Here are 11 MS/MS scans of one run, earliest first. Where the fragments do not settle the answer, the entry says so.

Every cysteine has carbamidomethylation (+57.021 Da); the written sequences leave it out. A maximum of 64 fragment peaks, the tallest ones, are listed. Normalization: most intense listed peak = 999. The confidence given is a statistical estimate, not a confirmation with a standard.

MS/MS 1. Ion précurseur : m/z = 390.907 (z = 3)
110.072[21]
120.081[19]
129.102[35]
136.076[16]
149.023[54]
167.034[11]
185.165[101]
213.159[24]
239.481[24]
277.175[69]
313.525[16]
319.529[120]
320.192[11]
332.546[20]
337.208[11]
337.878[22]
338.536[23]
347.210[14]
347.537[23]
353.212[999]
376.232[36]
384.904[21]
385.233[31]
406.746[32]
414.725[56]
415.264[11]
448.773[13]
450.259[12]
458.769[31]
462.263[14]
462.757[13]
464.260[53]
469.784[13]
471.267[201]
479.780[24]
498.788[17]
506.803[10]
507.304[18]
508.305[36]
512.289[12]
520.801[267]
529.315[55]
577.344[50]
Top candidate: LVERAGRRTL
Reliability: fairly high, 95%
Next best: none found
Theoretical neutral mass: 1169.6993 Da | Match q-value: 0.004 | Measured neutral mass: 1169.699 Da | Stretches of unproven order: A5-R8, T9-L10
Assignments:
337.208 → y6²⁺
277.175 → y7³⁺
479.780 → y8²⁺
529.315 → y9²⁺
353.212 → y9³⁺
213.159 → b2
469.784 → b8²⁺
406.746 → y7-NH3²⁺
471.267 → y8-NH3²⁺
520.801 → y9-NH3²⁺
185.165 → a2
384.904 → p-H2O³⁺
385.233 → p-NH3³⁺

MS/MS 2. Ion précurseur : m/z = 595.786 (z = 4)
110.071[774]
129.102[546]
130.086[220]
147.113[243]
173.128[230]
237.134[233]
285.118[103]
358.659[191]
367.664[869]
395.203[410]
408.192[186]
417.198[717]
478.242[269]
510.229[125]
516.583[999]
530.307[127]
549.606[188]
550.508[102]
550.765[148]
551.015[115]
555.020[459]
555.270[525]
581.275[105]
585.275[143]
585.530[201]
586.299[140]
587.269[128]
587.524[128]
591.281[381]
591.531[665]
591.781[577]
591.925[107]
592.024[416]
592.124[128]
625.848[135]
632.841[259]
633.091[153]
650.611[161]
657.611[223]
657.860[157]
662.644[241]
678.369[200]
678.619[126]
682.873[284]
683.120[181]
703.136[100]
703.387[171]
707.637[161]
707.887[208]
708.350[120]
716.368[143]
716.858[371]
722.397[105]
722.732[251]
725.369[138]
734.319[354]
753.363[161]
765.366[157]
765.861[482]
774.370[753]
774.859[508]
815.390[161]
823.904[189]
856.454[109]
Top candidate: RAVPRSRAEMYDDVHSDGRY
Reliability: fairly high, 90%
Next best: none found
Theoretical neutral mass: 2379.1138 Da | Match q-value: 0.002 | Measured neutral mass: 2379.115 Da | Stretches of unproven order: R1-D12, H15-S16, G18-Y20
Assignments:
395.203 → y3
510.229 → y4
734.319 → y6
367.664 → y6²⁺
417.198 → y7²⁺
716.858 → b12²⁺
478.242 → b12³⁺
774.370 → b13²⁺
516.583 → b13³⁺
823.904 → b14²⁺
549.606 → b14³⁺
662.644 → b17³⁺
358.659 → y6-H2O²⁺
408.192 → y7-H2O²⁺
708.350 → b12-NH3²⁺
765.366 → b13-H2O²⁺
765.861 → b13-NH3²⁺
591.281 → p-H2O⁴⁺
591.531 → p-NH3⁴⁺
237.134 → internal VH
110.071 → imm H
591.781 → p-NH3⁴⁺+i

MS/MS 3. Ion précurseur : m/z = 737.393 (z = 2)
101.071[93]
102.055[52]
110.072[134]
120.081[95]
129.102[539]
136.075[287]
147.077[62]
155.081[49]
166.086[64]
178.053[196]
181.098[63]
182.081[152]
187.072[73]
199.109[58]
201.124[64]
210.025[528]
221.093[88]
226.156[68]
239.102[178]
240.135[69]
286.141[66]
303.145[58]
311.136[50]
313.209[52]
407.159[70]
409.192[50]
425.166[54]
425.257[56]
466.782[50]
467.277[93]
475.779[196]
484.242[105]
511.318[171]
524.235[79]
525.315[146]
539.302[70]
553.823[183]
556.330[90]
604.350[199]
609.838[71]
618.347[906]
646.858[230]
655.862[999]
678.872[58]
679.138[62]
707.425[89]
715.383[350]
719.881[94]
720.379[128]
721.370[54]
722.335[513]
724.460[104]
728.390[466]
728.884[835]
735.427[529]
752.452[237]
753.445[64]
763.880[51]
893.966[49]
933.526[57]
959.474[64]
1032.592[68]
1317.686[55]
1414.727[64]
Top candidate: RRATAPVPTVGEGY
Reliability: high, 99%
Next best: none found
Theoretical neutral mass: 1472.7736 Da | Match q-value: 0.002 | Measured neutral mass: 1472.771 Da | Stretches of unproven order: A3-A5, P6-V7
Assignments:
182.081 → y1
239.102 → y2
425.166 → y4
524.235 → y5
722.335 → y7
1317.686 → y13
313.209 → b2
556.330 → b5
752.452 → b7
425.257 → b8²⁺
475.779 → b9²⁺
525.315 → b10²⁺
553.823 → b11²⁺
618.347 → b12²⁺
646.858 → b13²⁺
221.093 → y2-H2O
407.159 → y4-H2O
467.277 → b4-H2O
539.302 → b5-NH3
735.427 → b7-NH3
933.526 → b9-NH3
1032.592 → b10-NH3
609.838 → b12-NH3²⁺
724.460 → a7
728.390 → p-H2O²⁺
728.884 → p-NH3²⁺
181.098 → internal PT-H2O
187.072 → internal GE
199.109 → internal PT
201.124 → internal TV
286.141 → internal VGE
484.242 → internal PTVGE
102.055 → imm E
136.075 → imm Y

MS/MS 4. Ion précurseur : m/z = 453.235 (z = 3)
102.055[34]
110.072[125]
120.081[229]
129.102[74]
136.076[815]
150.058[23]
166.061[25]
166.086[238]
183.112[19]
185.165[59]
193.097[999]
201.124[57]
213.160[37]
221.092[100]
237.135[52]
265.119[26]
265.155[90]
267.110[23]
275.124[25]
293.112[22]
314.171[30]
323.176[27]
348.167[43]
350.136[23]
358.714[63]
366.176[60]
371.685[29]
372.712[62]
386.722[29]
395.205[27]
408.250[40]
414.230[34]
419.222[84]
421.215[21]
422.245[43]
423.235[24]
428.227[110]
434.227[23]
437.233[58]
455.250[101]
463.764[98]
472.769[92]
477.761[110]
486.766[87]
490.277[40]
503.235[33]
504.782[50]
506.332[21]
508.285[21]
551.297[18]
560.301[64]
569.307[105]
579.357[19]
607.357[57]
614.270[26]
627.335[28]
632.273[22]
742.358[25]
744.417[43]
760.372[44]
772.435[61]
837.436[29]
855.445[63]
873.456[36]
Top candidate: VHYGGVIFYGVF
Reliability: low, 40%
Next best: none found
Measured neutral mass: 1356.683 Da
Assignments:
166.086 → y1
265.155 → y2
237.135 → b2
873.456 → b8
437.233 → b8²⁺
855.445 → b8-H2O
428.227 → b8-H2O²⁺
110.072 → imm H
120.081 → imm F
136.076 → imm Y

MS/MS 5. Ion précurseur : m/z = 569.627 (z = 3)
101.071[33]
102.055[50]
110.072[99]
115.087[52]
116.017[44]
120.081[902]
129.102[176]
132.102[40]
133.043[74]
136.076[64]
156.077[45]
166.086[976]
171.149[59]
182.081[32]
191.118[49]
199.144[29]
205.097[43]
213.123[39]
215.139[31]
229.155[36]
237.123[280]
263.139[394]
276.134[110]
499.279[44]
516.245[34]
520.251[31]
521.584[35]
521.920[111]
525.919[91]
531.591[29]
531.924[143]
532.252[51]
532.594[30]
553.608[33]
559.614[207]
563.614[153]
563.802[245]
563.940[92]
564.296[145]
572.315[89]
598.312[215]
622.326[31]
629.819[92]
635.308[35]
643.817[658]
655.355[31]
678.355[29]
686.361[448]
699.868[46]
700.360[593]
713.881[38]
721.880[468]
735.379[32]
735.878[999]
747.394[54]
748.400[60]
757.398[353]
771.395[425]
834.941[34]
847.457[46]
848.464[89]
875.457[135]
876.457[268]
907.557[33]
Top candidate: VERQRSALGECLAAF
Reliability: fairly high, 90%
Next best: none found
Theoretical neutral mass: 1705.8570 Da | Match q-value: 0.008 | Measured neutral mass: 1705.859 Da | Stretches of unproven order: V1-G9
Assignments:
166.086 → y1
237.123 → y2
499.279 → b9²⁺
563.802 → b10²⁺
643.817 → b11²⁺
700.360 → b12²⁺
735.878 → b13²⁺
771.395 → b14²⁺
635.308 → b11-NH3²⁺
101.071 → imm Q
102.055 → imm E
120.081 → imm F
133.043 → imm C(cam)

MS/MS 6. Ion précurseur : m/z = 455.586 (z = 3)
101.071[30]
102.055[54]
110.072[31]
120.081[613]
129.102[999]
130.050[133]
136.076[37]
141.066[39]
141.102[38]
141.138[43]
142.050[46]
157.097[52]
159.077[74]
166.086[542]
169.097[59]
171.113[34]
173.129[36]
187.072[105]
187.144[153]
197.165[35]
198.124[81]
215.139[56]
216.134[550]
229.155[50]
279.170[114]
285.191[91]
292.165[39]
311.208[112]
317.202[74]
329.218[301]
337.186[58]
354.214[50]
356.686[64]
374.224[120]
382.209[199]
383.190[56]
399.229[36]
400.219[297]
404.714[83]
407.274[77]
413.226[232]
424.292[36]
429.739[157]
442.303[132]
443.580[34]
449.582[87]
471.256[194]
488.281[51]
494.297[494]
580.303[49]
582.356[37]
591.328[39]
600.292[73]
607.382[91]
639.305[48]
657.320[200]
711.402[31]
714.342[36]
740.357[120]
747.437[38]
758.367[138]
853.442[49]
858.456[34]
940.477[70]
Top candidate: EENSKLGSKLIF
Reliability: low, 55%
Next best: none found
Measured neutral mass: 1363.736 Da
Assignments:
166.086 → y1
279.170 → y2
607.382 → y5
758.367 → b7
740.357 → b7-H2O
591.328 → b11-H2O²⁺
102.055 → a1
449.582 → p-H2O³⁺
311.208 → internal SKL-H2O
329.218 → internal SKL
442.303 → internal SKLI
120.081 → imm F

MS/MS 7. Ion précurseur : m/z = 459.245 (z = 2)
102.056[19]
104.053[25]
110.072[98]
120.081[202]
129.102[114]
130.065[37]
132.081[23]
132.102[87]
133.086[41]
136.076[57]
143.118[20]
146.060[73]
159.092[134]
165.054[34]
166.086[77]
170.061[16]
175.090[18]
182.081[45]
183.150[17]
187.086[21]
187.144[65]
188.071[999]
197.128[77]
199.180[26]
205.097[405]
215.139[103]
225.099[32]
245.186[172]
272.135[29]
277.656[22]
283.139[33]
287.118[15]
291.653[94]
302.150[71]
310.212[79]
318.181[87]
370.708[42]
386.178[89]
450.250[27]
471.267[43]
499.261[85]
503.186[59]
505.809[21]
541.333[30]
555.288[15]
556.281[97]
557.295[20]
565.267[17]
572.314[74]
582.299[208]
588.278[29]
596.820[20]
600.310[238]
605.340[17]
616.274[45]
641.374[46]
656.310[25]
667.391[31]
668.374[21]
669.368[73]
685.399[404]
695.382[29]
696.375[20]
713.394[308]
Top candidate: RDNLTLW
Reliability: fairly high, 95%
Next best: none found
Theoretical neutral mass: 916.4767 Da | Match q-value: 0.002 | Measured neutral mass: 916.475 Da | Stretches of unproven order: R1-D2
Assignments:
205.097 → y1
318.181 → y2
272.135 → b2
386.178 → b3
499.261 → b4
600.310 → b5
713.394 → b6
187.086 → y1-H2O
582.299 → b5-H2O
291.653 → b5-H2O²⁺
695.382 → b6-H2O
471.267 → a4
572.314 → a5
685.399 → a6
159.092 → imm W

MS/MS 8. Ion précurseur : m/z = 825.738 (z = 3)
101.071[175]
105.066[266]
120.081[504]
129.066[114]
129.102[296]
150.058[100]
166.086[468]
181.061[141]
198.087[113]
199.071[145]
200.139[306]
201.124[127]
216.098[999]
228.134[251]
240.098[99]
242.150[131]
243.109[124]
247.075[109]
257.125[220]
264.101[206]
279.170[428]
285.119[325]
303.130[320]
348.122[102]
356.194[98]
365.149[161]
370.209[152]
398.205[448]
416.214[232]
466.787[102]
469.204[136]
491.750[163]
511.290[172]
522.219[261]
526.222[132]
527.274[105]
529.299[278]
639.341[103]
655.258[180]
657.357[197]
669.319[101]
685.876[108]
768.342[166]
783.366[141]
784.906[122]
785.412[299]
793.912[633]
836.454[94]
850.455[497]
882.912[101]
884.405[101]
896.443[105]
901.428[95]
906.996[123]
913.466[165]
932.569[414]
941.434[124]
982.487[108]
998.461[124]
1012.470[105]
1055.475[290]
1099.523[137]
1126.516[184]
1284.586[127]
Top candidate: SQSLLQQQSAAGSQKEGPEGANLF
Reliability: fairly high, 90%
Next best: none found
Theoretical neutral mass: 2474.2037 Da | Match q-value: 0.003 | Measured neutral mass: 2474.192 Da | Stretches of unproven order: S1-Q2, S9-N22
Assignments:
166.086 → y1
279.170 → y2
216.098 → b2
303.130 → b3
416.214 → b4
529.299 → b5
657.357 → b6
785.412 → b7
913.466 → b8
901.428 → y18-NH3²⁺
198.087 → b2-H2O
199.071 → b2-NH3
285.119 → b3-H2O
398.205 → b4-H2O
511.290 → b5-H2O
639.341 → b6-H2O
896.443 → b8-NH3
982.487 → b9-H2O
129.066 → internal AG
200.139 → internal NL-CO
201.124 → internal SL
228.134 → internal NL
242.150 → internal LQ
243.109 → internal GAN
257.125 → internal QQ
356.194 → internal GANL
370.209 → internal LQQ
469.204 → internal PEGAN
101.071 → imm Q
120.081 → imm F

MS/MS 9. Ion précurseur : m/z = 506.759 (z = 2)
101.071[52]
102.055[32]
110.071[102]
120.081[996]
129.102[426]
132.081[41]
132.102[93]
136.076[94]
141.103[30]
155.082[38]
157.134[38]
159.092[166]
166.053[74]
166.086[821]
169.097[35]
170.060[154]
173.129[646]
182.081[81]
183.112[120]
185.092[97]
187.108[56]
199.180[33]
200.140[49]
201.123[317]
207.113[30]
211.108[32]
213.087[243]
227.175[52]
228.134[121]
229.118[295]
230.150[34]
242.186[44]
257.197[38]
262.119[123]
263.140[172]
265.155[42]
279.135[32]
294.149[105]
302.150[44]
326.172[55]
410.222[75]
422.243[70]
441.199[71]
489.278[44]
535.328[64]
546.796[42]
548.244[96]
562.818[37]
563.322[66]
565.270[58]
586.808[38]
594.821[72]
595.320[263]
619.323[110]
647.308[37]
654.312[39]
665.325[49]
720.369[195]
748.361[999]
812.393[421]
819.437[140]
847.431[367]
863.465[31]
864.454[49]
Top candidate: SLFRDEVF
Reliability: fairly high, 90%
Next best: none found
Theoretical neutral mass: 1011.5025 Da | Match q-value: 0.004 | Measured neutral mass: 1011.503 Da | Stretches of unproven order: S1-L2, R4-D5
Assignments:
166.086 → y1
265.155 → y2
665.325 → y5
812.393 → y6
201.123 → b2
619.323 → b5
748.361 → b6
847.431 → b7
647.308 → y5-H2O
183.112 → b2-H2O
173.129 → a2
720.369 → a6
819.437 → a7
211.108 → internal EV-H2O
229.118 → internal EV
548.244 → internal FRDE
102.055 → imm E
120.081 → imm F

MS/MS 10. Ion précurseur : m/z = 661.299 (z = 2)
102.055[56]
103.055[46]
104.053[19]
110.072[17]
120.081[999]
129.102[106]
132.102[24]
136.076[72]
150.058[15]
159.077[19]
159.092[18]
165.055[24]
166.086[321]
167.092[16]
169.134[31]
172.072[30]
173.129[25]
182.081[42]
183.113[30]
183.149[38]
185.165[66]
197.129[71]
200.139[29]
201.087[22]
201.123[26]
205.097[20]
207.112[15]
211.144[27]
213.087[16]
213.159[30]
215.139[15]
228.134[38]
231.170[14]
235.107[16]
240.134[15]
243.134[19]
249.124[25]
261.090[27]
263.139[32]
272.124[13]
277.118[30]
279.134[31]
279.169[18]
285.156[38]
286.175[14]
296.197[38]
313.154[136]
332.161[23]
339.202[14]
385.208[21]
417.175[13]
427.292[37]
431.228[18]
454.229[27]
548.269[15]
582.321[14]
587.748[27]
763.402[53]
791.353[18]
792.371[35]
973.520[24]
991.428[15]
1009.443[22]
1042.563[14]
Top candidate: LVGDYSSSAEFF
Reliability: medium, 80%
Next best: none found
Measured neutral mass: 1320.583 Da
Assignments:
166.086 → y1
313.154 → y2
213.159 → b2
385.208 → b4
548.269 → b5
1009.443 → b10
791.353 → b8-H2O
991.428 → b10-H2O
185.165 → a2
159.077 → internal SA
201.087 → internal AE
249.124 → internal EF-CO
272.124 → internal VGD
277.118 → internal EF
102.055 → imm E
120.081 → imm F
136.076 → imm Y

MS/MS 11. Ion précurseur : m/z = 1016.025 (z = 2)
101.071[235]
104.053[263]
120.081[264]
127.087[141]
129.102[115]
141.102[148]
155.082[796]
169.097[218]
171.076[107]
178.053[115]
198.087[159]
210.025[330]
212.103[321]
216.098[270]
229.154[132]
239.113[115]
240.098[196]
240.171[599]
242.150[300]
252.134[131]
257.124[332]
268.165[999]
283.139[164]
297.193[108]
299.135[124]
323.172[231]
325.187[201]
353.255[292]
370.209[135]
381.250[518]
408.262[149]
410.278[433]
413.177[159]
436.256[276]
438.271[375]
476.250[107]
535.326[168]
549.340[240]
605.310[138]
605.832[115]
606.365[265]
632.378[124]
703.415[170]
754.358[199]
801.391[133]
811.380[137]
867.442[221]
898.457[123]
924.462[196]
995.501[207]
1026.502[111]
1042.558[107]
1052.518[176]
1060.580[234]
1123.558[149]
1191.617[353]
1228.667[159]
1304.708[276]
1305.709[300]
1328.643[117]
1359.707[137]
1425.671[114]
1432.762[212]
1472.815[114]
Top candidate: no reliable match
Measured neutral mass: 2030.035 Da

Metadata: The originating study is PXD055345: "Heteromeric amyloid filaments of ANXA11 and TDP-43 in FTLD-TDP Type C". Sample from Homo sapiens. Experimental condition: material: prefrontal cortex, sarkosyl-insoluble filament extract; clinical group: FTLD-TDP type C; extract: sarkosyl-insoluble, chymotrypsin digest; fraction: 3. The enzyme used for digestion was chymotrypsin. Setup: Q Exactive Plus, HCD.